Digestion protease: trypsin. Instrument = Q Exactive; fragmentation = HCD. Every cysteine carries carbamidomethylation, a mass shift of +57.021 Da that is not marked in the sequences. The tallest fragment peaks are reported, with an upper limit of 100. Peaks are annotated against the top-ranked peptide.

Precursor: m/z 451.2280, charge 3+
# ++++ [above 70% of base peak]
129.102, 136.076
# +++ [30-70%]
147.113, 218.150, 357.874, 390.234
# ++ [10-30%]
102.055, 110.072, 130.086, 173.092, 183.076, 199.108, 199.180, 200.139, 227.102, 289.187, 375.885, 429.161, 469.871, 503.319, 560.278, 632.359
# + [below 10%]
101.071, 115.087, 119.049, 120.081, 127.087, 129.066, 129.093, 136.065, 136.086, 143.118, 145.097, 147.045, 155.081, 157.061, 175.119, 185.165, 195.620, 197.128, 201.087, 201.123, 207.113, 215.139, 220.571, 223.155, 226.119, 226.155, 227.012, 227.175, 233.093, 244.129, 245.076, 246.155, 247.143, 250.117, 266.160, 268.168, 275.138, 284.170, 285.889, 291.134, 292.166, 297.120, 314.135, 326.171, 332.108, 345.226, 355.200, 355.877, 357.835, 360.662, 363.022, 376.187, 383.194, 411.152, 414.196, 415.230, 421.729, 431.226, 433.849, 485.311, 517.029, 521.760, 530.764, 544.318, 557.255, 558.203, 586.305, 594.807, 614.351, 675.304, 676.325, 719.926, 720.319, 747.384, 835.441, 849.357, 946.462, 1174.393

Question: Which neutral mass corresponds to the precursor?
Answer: Subtract 1.00728 from the m/z and multiply the result by 3: 1350.662 Da.

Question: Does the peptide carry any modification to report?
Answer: Nope.

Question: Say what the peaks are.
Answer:
147.113 y1
218.150 y2
289.187 y3
145.097 y3++
390.234 y4
195.620 y4++
503.319 y5
632.359 y6
747.384 y7
530.764 y10++
594.807 y11++
292.166 b2
720.319 b6
360.662 b6++
849.357 b7
129.102 y1-H2O
130.086 y1-NH3
200.139 y2-H2O
201.123 y2-NH3
485.311 y5-H2O
614.351 y6-H2O
521.760 y10-H2O++
275.138 b2-NH3
226.119 int(TAA-H2O)
244.129 int(TAA)
314.135 int(PES)
332.108 int(ESD)
355.200 int(KPE)
429.161 int(PESD)
558.203 int(PESDE)
102.055 imm(E)
136.076 imm(Y)

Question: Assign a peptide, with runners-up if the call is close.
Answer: YKPESDELTAAK
Certainty: near certain

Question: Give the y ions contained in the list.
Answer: y1, y2, y3, y4, y5, y6, y7, y10 and y11.

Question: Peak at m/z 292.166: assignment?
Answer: You are looking at b2 at m/z 292.166, which corresponds to the first 2 residues (YK), charge 1+.

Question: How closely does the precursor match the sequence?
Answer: Expected m/z 451.2295; deviation -3.4 ppm.